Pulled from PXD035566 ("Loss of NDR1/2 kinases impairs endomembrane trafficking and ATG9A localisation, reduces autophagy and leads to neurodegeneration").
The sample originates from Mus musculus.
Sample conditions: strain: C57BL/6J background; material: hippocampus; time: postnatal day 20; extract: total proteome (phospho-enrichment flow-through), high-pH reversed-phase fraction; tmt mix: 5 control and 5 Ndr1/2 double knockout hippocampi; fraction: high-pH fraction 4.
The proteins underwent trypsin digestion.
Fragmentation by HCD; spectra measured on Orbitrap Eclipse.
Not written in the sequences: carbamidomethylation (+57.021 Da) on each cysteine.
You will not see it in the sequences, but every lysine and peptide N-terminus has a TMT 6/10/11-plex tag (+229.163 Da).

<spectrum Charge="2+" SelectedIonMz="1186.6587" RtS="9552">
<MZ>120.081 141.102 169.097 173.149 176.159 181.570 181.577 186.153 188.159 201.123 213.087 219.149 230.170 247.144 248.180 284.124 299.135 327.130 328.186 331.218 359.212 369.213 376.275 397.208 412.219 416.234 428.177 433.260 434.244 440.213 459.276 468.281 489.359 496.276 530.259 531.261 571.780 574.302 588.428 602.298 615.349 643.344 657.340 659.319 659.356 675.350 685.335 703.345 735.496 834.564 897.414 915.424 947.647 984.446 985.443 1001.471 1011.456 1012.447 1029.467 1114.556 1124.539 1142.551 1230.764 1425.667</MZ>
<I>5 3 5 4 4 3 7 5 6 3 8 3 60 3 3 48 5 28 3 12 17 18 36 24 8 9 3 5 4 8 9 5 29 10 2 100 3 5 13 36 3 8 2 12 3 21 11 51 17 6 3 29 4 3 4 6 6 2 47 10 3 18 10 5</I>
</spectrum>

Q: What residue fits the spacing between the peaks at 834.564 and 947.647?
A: Between the peaks lies a gap of 113.083, matching leucine or isoleucine (L/I), for which the residue mass is 113.084.

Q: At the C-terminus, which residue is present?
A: Lysine (K)

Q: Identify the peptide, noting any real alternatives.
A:
- EGDATPDNIPADIVFVLK: 0.99

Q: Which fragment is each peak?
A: b3 at 531.261, tag ion at 230.170, b5 at 703.345, int(PAD) at 284.124, b8 at 1029.467, b4 at 602.298, y1 at 376.275, y2 at 489.359, b7 at 915.424, int(PDN) at 327.130, int(IPAD) at 397.208, a5 at 675.350, b9 at 1142.551, b1 at 359.212, y4 at 735.496, y3 at 588.428, a1 at 331.218, b5-H2O at 685.335, a9 at 1114.556, y9 at 1230.764, int(PADIV) at 496.276, b2 at 416.234, int(PDNI) at 440.213, int(PADIVF) at 643.344, int(PD) at 213.087, a8 at 1001.471, y5 at 834.564, b8-H2O at 1011.456, a4 at 574.302, b12 at 1425.667, immonium F at 120.081, int(PA) at 169.097, y6 at 947.647, int(TPDN) at 428.177, int(VF) at 247.144, b7-H2O at 897.414, int(VF-CO) at 219.149, b9-H2O at 1124.539, int(DIV) at 328.186, int(PA-CO) at 141.102, b8-NH3 at 1012.447

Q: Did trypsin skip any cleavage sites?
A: There are none.

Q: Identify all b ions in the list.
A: b1, b2, b3, b4, b5, b7, b8, b9 and b12.

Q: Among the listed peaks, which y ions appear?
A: y1, y2, y3, y4, y5, y6 and y9.